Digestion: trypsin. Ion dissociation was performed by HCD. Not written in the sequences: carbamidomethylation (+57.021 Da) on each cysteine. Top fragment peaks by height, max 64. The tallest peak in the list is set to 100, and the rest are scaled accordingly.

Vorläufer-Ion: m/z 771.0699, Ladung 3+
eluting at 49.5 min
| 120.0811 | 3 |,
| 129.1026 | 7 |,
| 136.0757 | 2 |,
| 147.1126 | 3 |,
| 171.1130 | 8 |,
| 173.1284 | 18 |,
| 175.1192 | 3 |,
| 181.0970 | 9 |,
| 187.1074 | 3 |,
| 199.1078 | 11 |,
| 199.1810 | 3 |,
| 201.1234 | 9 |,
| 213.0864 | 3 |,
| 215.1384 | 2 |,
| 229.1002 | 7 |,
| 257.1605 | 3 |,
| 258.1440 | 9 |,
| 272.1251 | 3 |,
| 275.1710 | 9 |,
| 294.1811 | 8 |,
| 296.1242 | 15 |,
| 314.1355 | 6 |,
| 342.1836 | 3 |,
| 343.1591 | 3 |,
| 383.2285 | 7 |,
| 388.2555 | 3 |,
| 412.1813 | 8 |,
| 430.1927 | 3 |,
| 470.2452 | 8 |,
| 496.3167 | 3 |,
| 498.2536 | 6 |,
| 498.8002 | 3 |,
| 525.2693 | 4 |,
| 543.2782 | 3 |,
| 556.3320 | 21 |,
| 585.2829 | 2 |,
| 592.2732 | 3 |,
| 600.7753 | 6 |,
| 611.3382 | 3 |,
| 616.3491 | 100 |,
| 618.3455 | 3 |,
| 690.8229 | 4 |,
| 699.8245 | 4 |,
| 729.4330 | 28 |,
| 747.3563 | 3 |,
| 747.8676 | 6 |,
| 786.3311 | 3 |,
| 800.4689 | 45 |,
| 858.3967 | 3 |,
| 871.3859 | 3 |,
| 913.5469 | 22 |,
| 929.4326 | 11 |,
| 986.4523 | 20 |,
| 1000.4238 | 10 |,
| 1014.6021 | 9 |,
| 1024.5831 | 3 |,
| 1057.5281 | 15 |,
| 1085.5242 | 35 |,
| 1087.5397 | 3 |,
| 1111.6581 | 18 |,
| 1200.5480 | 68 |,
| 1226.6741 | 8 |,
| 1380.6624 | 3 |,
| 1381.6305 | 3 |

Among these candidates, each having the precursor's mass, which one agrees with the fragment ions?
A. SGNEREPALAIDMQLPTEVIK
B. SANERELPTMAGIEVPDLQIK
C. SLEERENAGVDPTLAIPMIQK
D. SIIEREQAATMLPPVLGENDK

Choice C (SLEERENAGVDPTLAIPMIQK).

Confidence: very high, 99%
Fragment annotation: 129.1026 [y1-H2O]; 147.1126 [y1]; 171.1130 [PT-CO internal]; 173.1284 [a2]; 181.0970 [PT-H2O internal]; 199.1078 [PT internal]; 201.1234 [b2]; 213.0864 [DP internal]; 215.1384 [TL internal]; 229.1002 [PM internal]; 257.1605 [y2-H2O]; 258.1440 [y2-NH3]; 272.1251 [GVD internal]; 275.1710 [y2]; 296.1242 [DPT-H2O internal]; 314.1355 [DPT internal]; 342.1836 [IPM internal]; 343.1591 [AGVD internal]; 383.2285 [PTLA internal]; 388.2555 [y3]; 470.2452 [PMIQ internal]; 496.3167 [PTLAI internal]; 498.8002 [y9-H2O^2+]; 556.3320 [y10^2+]; 600.7753 [b11^2+]; 616.3491 [y5]; 690.8229 [b13-H2O^2+]; 699.8245 [b13^2+]; 729.4330 [y6]; 800.4689 [y7]; 858.3967 [b7]; 913.5469 [y8]; 929.4326 [b8]; 986.4523 [b9]; 1014.6021 [y9]; 1057.5281 [a10]; 1085.5242 [b10]; 1111.6581 [y10]; 1200.5480 [b11]; 1226.6741 [y11]; 1381.6305 [b13-NH3]